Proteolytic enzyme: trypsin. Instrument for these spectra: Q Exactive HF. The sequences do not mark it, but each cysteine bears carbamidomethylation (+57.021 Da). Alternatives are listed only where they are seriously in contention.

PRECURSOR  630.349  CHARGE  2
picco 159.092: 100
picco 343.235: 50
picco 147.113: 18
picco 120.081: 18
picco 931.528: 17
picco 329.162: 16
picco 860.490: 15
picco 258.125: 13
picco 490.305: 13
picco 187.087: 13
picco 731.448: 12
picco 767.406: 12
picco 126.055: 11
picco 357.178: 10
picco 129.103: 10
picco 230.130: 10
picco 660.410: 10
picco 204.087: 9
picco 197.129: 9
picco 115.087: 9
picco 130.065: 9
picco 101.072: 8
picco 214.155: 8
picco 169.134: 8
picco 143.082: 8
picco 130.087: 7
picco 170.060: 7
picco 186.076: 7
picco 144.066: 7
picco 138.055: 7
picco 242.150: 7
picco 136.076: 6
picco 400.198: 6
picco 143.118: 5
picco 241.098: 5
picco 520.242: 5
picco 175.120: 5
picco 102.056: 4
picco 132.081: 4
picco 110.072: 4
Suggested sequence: AAWAEAGLFPVK [99%]
Modified residues: none
Formula: C61H90N14O15
Cleavages seen: 8 of 11
Precursor neutral mass: 1258.683 Da
Identified fragments:
picco 159.092: 100 imm W
picco 343.235: 50 y3
picco 147.113: 18 y1
picco 120.081: 18 imm F
picco 931.528: 17 y9
picco 329.162: 16 b3
picco 860.490: 15 y8
picco 258.125: 13 internal AW
picco 490.305: 13 y4
picco 187.087: 13 unknown
picco 731.448: 12 y7
picco 767.406: 12 unknown
picco 126.055: 11 unknown
picco 357.178: 10 unknown
picco 129.103: 10 y1-H2O
picco 230.130: 10 internal AW-CO
picco 660.410: 10 y6
picco 204.087: 9 unknown
picco 197.129: 9 internal PV
picco 115.087: 9 a2
picco 130.065: 9 unknown
picco 101.072: 8 unknown
picco 214.155: 8 unknown
picco 169.134: 8 internal PV-CO
picco 143.082: 8 b2
picco 130.087: 7 y1-NH3
picco 170.060: 7 unknown
picco 186.076: 7 unknown
picco 144.066: 7 unknown
picco 138.055: 7 unknown
picco 242.150: 7 internal AGL
picco 136.076: 6 unknown
picco 400.198: 6 b4
picco 143.118: 5 unknown
picco 241.098: 5 unknown
picco 520.242: 5 unknown
picco 175.120: 5 unknown
picco 102.056: 4 imm E
picco 132.081: 4 unknown
picco 110.072: 4 unknown